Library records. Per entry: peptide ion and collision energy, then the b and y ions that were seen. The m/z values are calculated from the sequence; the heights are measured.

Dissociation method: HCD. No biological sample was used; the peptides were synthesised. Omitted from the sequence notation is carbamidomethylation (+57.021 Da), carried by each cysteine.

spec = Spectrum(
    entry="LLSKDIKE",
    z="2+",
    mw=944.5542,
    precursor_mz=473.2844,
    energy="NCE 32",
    ions=[
    (832.4775, 28, "y7"),
    (719.3934, 100, "y6"),
    (670.4134, 9, "b6"),
    (632.3614, 11, "y5"),
    (557.3293, 40, "b5"),
    (504.2664, 13, "y4"),
    (442.3024, 3, "b4"),
    (416.7424, 19, "y7++"),
    (399.7578, 2, "b7++"),
    (389.2395, 24, "y3"),
    (360.2003, 15, "y6++"),
    (316.6843, 3, "y5++"),
    (314.2074, 3, "b3"),
    (276.1554, 23, "y2"),
    (227.1754, 24, "b2"),
    (148.0604, 29, "y1")
]
)

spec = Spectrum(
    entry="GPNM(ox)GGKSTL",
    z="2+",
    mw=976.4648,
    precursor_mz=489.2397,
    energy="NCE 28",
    ions=[
    (846.3774, 33, "b9"),
    (823.3978, 76, "y8"),
    (745.3298, 29, "b8"),
    (709.3549, 55, "y7"),
    (658.2977, 21, "b7"),
    (562.3195, 100, "y6"),
    (505.2980, 16, "y5"),
    (460.7289, 78, "y9++"),
    (423.6924, 45, "b9++"),
    (416.1598, 43, "b4"),
    (412.2025, 29, "y8++"),
    (373.1685, 12, "b8++"),
    (269.1244, 27, "b3"),
    (233.1496, 37, "y2"),
    (155.0815, 34, "b2"),
    (132.1019, 51, "y1")
]
)

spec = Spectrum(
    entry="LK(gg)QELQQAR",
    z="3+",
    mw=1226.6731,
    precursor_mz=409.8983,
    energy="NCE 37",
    ions=[
    (872.4584, 4, "y7"),
    (854.4730, 1, "b6"),
    (744.3999, 6, "y6"),
    (615.3573, 16, "y5"),
    (613.3304, 17, "b4"),
    (502.2732, 100, "y4"),
    (484.2878, 33, "b3"),
    (374.2146, 86, "y3"),
    (356.2292, 12, "b2"),
    (307.1689, 3, "b4++"),
    (246.1561, 41, "y2"),
    (175.1190, 66, "y1")
]
)

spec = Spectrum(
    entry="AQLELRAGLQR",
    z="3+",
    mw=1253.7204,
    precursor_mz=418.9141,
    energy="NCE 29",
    ions=[
    (592.3489, 12, "y10++"),
    (544.3202, 4, "y5"),
    (528.3196, 100, "y9++"),
    (473.2831, 2, "y4"),
    (471.7776, 24, "y8++"),
    (407.2563, 25, "y7++"),
    (350.7143, 3, "y6++"),
    (200.1030, 14, "b2"),
    (175.1190, 4, "y1")
]
)

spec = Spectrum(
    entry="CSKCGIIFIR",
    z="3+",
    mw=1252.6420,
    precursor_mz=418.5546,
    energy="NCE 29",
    ions=[
    (878.4917, 5, "y7"),
    (718.4610, 2, "y6"),
    (706.3011, 20, "b6"),
    (661.4396, 2, "y5"),
    (593.2170, 24, "b5"),
    (548.3555, 81, "y4"),
    (536.1956, 2, "b4"),
    (435.2714, 100, "y3"),
    (376.1649, 4, "b3"),
    (353.6542, 1, "b6++"),
    (297.1122, 2, "b5++"),
    (288.2030, 22, "y2"),
    (274.6814, 2, "y4++"),
    (248.0699, 3, "b2"),
    (218.1394, 2, "y3++"),
    (175.1190, 27, "y1")
]
)

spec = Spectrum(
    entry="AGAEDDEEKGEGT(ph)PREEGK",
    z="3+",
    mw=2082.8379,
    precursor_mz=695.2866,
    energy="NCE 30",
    ions=[
    (1006.9077, 23, "y18++"),
    (978.3969, 27, "y17++"),
    (942.8784, 41, "y16++"),
    (940.8627, 18, "b17++"),
    (878.3571, 70, "y15++"),
    (820.8436, 25, "y14++"),
    (763.3301, 14, "y13++"),
    (715.3734, 35, "y6"),
    (698.8088, 9, "y12++"),
    (634.2875, 11, "y11++"),
    (570.2401, 11, "y10++"),
    (444.1725, 7, "b5"),
    (358.1903, 100, "y6++"),
    (329.1456, 19, "b4"),
    (204.1343, 30, "y2"),
    (200.1030, 28, "b3"),
    (147.1128, 7, "y1"),
    (129.0659, 25, "b2")
]
)

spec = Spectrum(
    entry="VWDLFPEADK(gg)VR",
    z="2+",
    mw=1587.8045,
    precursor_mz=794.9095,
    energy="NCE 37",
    ions=[
    (1303.6641, 14, "y10"),
    (1188.6372, 10, "y9"),
    (1075.5531, 23, "y8"),
    (928.4847, 100, "y7"),
    (831.4319, 5, "y6"),
    (702.3893, 14, "y5"),
    (631.3522, 2, "y4"),
    (516.3253, 18, "y3"),
    (514.2660, 2, "b4"),
    (464.7460, 4, "y7++"),
    (401.1819, 51, "b3"),
    (286.1550, 16, "b2"),
    (274.1874, 2, "y2"),
    (175.1190, 10, "y1")
]
)

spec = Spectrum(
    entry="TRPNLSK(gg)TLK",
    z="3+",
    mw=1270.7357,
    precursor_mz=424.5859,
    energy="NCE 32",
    ions=[
    (917.5414, 1, "y7"),
    (803.4985, 4, "y6"),
    (690.4145, 39, "y5"),
    (669.3679, 9, "b6"),
    (603.3824, 32, "y4"),
    (585.8513, 2, "y9++"),
    (582.3358, 25, "b5"),
    (507.8008, 1, "y8++"),
    (469.2518, 100, "b4"),
    (361.2445, 22, "y3"),
    (335.1876, 1, "b6++"),
    (291.6715, 3, "b5++"),
    (260.1969, 11, "y2"),
    (258.1561, 15, "b2"),
    (235.1295, 2, "b4++"),
    (147.1128, 21, "y1")
]
)

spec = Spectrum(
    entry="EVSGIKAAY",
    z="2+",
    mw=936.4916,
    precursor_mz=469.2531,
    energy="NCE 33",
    ions=[
    (808.4564, 3, "y8"),
    (756.4250, 5, "b8"),
    (709.3879, 73, "y7"),
    (685.3879, 4, "b7"),
    (622.3559, 33, "y6"),
    (565.3344, 19, "y5"),
    (452.2504, 71, "y4"),
    (355.1976, 2, "y7++"),
    (324.1554, 3, "y3"),
    (253.1183, 15, "y2"),
    (229.1183, 25, "b2"),
    (182.0812, 100, "y1")
]
)